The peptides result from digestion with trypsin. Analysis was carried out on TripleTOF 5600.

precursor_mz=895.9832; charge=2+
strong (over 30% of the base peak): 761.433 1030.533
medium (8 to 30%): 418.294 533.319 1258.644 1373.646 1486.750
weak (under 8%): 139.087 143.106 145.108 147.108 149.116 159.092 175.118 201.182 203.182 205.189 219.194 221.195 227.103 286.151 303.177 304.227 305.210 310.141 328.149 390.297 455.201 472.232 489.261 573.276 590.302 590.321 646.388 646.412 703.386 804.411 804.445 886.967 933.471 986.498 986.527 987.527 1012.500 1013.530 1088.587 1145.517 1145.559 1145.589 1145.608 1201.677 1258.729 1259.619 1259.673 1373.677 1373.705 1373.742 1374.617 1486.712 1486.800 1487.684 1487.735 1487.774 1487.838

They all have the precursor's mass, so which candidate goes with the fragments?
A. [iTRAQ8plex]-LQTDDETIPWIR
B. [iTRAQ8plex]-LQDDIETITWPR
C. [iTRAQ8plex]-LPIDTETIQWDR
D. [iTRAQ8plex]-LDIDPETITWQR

Which one? D, [iTRAQ8plex]-LDIDPETITWQR. Matched b and y ion counts: 3 for A, 3 for B, 3 for C and 19 for D.

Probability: 0.99
Peak identities: 159.092 (immonium W), 175.118 (y1), 227.103 (internal PE), 286.151 (y2-NH3), 303.177 (y2), 305.210 (whole tag), 310.141 (internal PET-H2O), 328.149 (internal PET), 390.297 (a1), 418.294 (b1), 472.232 (y3-NH3), 489.261 (y3), 533.319 (b2), 573.276 (y9 2+), 590.302 (y4), 646.412 (b3), 703.386 (y5), 761.433 (b4), 804.445 (y6), 886.967 (precursor-H2O 2+), 933.471 (y7), 987.527 (b6), 1030.533 (y8), 1088.587 (b7), 1145.559 (y9), 1201.677 (b8), 1258.644 (y10), 1373.677 (y11)